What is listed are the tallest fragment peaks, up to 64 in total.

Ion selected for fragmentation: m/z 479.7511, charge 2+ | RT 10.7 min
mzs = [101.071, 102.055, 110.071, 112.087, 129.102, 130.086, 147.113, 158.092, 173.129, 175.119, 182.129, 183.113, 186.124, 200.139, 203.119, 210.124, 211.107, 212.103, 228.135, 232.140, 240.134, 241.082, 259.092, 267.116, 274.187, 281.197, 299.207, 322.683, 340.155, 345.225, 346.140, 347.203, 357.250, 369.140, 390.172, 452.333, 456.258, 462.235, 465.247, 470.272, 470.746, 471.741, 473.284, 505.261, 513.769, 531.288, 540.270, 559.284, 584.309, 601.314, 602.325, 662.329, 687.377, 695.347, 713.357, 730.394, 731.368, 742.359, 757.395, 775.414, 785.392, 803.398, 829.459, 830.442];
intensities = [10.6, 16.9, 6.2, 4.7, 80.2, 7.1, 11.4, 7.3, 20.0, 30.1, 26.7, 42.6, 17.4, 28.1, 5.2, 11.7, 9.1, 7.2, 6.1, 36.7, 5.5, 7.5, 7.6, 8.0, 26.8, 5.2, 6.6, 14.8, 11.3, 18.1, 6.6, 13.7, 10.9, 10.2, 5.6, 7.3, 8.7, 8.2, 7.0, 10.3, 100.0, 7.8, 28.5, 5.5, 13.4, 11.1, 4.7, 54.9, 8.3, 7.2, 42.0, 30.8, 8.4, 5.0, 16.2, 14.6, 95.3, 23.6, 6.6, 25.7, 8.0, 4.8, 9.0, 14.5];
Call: QVEEQIGR
How sure: high
Formula: C39H67N13O15
Calculated mass: 957.4880 Da
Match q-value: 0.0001
Protein match: ATPase AAA-2 domain protein (Amuc_0059, B2ULB6)
Position in protein: 61-68
Protein's organism: Akkermansia muciniphila
Observed mass: 957.488 Da
Stretches of unproven order: none
Explained peaks:
prec-H2O 2+: 470.746
y6: 731.368
y5: 602.325
y2: 232.140
y1: 175.119
y4: 473.284
a2: 200.139
y3: 345.225
imm(E): 102.055
y6-H2O: 713.357
y7: 830.442
b2-H2O: 210.124
a1: 101.071
b2-NH3: 211.107
y4-NH3: 456.258
y5-H2O: 584.309
int. EE: 259.092
int. EE-H2O: 241.082
y1-NH3: 158.092
b2: 228.135
imm(R-NH3): 112.087

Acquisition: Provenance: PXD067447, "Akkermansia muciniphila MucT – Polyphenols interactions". The biological source of the sample is Akkermansia muciniphila ATCC BAA-835. Sample details: strain: MucT (ATCC BAA-835); material: cells; medium: basal medium; treatment: vehicle control; time: 21 h. Digested with trypsin. Mass spectrometer: Orbitrap Exploris 480. Fragmentation method: HCD.